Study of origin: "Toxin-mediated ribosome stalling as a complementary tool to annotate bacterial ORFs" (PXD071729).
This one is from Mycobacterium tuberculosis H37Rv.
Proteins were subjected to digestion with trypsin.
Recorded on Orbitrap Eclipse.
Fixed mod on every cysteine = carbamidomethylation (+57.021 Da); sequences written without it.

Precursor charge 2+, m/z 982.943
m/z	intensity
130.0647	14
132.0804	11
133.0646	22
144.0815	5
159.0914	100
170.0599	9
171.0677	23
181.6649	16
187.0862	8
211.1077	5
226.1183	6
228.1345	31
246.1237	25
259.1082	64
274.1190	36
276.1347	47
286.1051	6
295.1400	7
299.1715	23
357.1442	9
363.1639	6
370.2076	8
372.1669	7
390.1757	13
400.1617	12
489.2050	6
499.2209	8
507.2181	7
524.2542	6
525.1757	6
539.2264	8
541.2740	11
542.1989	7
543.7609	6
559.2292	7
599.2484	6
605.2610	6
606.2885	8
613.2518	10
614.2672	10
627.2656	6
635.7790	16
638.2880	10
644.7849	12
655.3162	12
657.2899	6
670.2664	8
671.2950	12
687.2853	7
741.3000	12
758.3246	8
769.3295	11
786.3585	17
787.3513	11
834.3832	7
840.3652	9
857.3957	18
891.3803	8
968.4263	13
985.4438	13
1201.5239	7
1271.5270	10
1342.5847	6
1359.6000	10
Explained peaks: 159.0914 Imm-W, 276.1347 y2, 274.1190 internal SW, 228.1345 b2, 246.1237 internal SW-CO, 299.1715 b3, 857.3957 b9, 786.3585 b8, 968.4263 b10-NH3, 985.4438 b10, 655.3162 b7, 541.2740 b6, 769.3295 b8-NH3, 638.2880 b7-NH3, 1271.5270 b13-NH3, 1359.6000 b14, 840.3652 b9-NH3, 606.2885 y6, 370.2076 b4, 1201.5239 b12, 507.2181 y5, 363.1639 y3, 1342.5847 b14-NH3, 489.2050 y5-H2O, 524.2542 b6-NH3, 211.1077 b2-NH3
Suggested sequence: VQAAGNNMAQTDSAVGSSWA
Confidence in the match: 99%
PTMs: none | Elemental formula: C80H125N25O31S | Intensity explained: 52% | Bond coverage: 13 of 19 | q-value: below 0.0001 | Neutral mass: 1963.871 Da | Order not fixed by the main ion series: V1-Q2, G5-N6, T11-D12, S13-A14, G16-S17, W19-A20